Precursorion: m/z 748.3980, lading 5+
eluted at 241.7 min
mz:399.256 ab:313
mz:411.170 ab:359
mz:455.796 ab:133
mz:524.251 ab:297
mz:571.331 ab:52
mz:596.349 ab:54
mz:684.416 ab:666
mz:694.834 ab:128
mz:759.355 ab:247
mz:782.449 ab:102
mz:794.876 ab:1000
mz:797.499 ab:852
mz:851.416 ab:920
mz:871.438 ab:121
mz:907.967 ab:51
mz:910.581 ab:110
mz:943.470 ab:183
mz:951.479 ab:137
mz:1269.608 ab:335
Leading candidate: FRPGLLLLSEGDATLEKISLDSLGDDAESVHQLAK 0.60
Annotation:
- b7, 797.499
- b6, 684.416
- y12, 1269.608
- b7^2, 399.256
- y27^3, 943.470
- b8^2, 455.796
- y25^3, 871.438
- b8, 910.581
- y7, 782.449
- y5, 596.349
- b5, 571.331

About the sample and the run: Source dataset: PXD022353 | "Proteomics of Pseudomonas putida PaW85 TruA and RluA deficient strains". The biological source of the sample is Pseudomonas putida KT2440. Recorded for this sample: strain: PaW85 (KT2440 isogenic); material: whole cells; genotype: truA deletion; medium: M9 glucose + casamino acids; time: mid-log phase. Cleaved with trypsin. These spectra were measured on LTQ Orbitrap XL.